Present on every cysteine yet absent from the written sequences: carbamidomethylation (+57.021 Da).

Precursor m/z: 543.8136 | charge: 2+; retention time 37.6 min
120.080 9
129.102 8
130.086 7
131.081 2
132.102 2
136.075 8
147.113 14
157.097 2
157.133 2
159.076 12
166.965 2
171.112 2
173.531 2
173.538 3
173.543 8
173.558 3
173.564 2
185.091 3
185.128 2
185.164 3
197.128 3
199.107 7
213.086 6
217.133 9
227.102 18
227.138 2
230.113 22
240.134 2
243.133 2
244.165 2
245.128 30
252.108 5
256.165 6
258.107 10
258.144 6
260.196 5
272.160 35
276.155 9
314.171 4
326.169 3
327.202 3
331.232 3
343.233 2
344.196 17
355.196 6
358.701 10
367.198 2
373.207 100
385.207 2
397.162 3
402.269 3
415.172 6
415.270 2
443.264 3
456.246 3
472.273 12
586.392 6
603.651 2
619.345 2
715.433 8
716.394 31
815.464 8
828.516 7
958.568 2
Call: TGIVPFVPEK [0.99]
Calculated monoisotopic mass: 1085.6121 Da | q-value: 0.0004 | Observed mass: 1085.613 Da
Peak labels: 147.113 (y1), 276.155 (y2), 373.207 (y3), 472.273 (y4), 619.345 (y5), 716.394 (y6), 358.701 (y6++), 815.464 (y7), 159.076 (b2), 272.160 (b3), 129.102 (y1-H2O), 130.086 (y1-NH3), 258.144 (y2-H2O), 355.196 (y3-H2O), 131.081 (a2), 244.165 (a3), 171.112 (int GI), 197.128 (int VP), 199.107 (int PE-CO), 217.133 (int PF-CO), 227.102 (int PE), 245.128 (int PF), 326.169 (int VPE), 344.196 (int VPF), 443.264 (int VPFV), 120.080 (immonium F)

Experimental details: Digested with trypsin. Instrument used: Orbitrap Fusion.